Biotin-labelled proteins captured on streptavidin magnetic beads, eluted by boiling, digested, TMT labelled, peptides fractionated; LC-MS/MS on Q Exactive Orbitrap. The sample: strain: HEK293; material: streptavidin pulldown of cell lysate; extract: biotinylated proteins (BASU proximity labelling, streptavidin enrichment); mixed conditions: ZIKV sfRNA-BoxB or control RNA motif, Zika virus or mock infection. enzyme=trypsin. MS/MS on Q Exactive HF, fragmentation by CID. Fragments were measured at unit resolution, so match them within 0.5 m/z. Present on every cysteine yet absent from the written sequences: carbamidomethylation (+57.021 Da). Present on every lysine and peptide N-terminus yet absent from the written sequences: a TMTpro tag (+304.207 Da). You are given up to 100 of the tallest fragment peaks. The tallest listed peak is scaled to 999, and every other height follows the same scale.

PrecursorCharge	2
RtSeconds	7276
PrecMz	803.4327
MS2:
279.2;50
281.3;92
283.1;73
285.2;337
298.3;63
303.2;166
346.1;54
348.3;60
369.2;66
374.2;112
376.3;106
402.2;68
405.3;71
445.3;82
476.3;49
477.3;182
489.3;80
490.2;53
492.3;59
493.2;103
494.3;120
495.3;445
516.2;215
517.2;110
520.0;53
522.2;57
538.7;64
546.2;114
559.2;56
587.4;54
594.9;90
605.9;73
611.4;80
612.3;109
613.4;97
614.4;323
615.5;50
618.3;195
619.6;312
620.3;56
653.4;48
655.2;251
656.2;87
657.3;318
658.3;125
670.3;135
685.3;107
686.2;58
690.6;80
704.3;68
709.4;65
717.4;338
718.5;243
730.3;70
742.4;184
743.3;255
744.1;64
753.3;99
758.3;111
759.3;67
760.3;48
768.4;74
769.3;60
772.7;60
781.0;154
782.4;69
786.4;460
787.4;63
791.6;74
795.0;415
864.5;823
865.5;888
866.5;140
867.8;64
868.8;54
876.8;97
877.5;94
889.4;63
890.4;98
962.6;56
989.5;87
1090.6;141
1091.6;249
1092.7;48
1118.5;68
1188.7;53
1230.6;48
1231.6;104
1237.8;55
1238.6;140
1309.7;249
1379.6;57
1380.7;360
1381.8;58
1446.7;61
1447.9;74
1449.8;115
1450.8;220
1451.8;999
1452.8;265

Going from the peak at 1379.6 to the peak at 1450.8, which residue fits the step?
It works out to 71.2, which fits alanine (A) (residue mass 71.0).

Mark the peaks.
298.3 is y3 +AAH, 369.2 is y4 +A, 516.2 is y5 +F, 742.4 is y7 +PE, 889.4 is y8 +F, 445.3 is y8(2+), 1230.6 is y11 +LEV, 376.3 is b1 +A, 489.3 is b2 +L, 618.3 is b3 +E, 717.4 is b4 +V, 864.5 is b5 +F, 1090.6 is b7 +PE, 1237.8 is b8 +F, 1379.6 is b10 +AA, 1450.8 is b11 +A, 348.3 is a1

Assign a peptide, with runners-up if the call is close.
ALEVFPEFAAAH (99%)

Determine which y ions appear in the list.
y3, y4, y5, y7, y8 and y11.

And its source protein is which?
UDP-N-acetylglucosamine--peptide N-acetylglucosaminyltransferase 110 kDa subunit (OGT, O15294), residues 353 to 364.

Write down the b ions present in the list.
b1, b2, b3, b4, b5, b7, b8, b10 and b11.

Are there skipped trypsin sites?
None present.